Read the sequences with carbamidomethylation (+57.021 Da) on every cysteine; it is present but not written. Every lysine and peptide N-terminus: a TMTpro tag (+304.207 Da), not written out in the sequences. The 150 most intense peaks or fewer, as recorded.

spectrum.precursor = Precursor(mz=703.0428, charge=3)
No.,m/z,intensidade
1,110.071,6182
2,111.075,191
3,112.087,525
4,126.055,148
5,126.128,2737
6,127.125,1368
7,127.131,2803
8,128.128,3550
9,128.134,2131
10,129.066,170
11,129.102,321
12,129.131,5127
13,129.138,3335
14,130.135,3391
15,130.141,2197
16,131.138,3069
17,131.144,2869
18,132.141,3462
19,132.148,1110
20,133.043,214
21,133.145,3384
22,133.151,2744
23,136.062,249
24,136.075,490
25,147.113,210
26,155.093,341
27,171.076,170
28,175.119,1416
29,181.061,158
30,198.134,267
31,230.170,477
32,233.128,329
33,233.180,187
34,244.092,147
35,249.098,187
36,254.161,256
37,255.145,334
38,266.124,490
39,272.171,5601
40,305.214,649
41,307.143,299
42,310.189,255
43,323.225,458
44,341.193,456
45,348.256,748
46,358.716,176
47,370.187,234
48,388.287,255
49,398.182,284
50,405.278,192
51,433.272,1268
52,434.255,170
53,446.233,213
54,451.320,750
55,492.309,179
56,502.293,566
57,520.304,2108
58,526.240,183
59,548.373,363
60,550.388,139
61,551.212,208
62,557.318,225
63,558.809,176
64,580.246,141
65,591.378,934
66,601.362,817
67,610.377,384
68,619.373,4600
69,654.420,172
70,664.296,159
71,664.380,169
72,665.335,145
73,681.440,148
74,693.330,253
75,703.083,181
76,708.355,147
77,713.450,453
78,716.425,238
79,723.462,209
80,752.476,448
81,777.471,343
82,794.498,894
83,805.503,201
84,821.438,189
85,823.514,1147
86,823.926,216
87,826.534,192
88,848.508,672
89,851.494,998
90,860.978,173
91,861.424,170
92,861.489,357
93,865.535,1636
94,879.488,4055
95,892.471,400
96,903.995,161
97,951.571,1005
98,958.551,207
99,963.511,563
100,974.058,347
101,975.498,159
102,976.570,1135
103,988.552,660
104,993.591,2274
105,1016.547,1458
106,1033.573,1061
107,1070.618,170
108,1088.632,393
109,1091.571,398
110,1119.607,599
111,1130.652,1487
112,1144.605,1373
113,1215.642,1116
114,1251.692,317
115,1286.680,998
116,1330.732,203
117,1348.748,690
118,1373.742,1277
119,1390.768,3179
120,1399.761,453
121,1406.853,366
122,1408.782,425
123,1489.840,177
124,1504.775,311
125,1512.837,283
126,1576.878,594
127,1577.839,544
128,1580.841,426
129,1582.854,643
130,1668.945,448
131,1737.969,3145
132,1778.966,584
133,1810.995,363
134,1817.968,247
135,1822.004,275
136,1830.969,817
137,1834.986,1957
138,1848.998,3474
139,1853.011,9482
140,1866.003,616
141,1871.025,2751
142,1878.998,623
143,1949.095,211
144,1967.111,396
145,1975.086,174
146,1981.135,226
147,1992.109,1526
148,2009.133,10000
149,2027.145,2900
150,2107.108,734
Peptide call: QSVPYHQAALLRS(ph)PR
Probability: 99%
Mods: phosphorylation on S13; Elemental formula: C84[13C]7H149N26[15N]2O27P; Monoisotopic mass: 2106.1060 Da; Matched intensity: 62%; Bond coverage: 14 of 14; Protein: Junctophilin-4 (Jph4, Q69FB3); Residues: 147-161; Precursor neutral mass: 2106.107 Da; Residues whose order the peaks leave open: none
Fragment matches: 110.071 is immonium H, 272.171 is y2, 129.131 is reporter, 619.373 is b3, 879.488 is b5, 128.128 is reporter, 132.141 is reporter, 130.135 is reporter, 133.145 is reporter, 129.138 is reporter, 1390.768 is y12-H3PO4, 1737.969 is b13-H3PO4, 131.138 is reporter, 131.144 is reporter, 127.131 is reporter, 133.151 is reporter, 126.128 is reporter, 993.591 is y9-H3PO4, 130.141 is reporter, 128.134 is reporter, 520.304 is b2, 865.535 is y8-H3PO4, 1130.652 is y10-H3PO4, 1016.547 is b6, 175.119 is y1, 1144.605 is b7, 127.125 is reporter, 433.272 is b1, 1215.642 is b8, 132.148 is reporter, 851.494 is a5, 1286.680 is b9, 591.378 is a3, 794.498 is y7-H3PO4, 601.362 is b3-H2O, 2107.108 is parent, 988.552 is a6, 305.214 is cleaved tag, 1576.878 is y14-H3PO4, 502.293 is b2-H2O, 963.511 is y8, 112.087 is immonium R-NH3, 136.075 is immonium Y, 266.124 is internal HQ, 341.193 is y3-H3PO4, 1399.761 is b10, 1668.945 is b12, 892.471 is y7, 1091.571 is y9, 610.377 is y5-H3PO4, 255.145 is y2-NH3, 398.182 is internal PYH, 1512.837 is b11, 254.161 is y2-H2O, 716.425 is b4, 723.462 is y6-H3PO4, 405.278 is a1, 111.075 is immonium H isotope, 821.438 is y6, 526.240 is internal PYHQ, 492.309 is a2, 1489.840 is y13-H3PO4, 708.355 is y5

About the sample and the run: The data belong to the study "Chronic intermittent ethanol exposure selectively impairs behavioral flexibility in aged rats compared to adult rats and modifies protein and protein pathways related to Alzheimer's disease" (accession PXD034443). Sample from Rattus norvegicus. Experimental condition: material: hippocampus; time: aged (70 weeks old at start); extract: phosphopeptide enrichment; tmt mix: ethanol gavage and water gavage rats; fraction: 4. Peptides were produced with trypsin as the protease. Run on Q Exactive HF.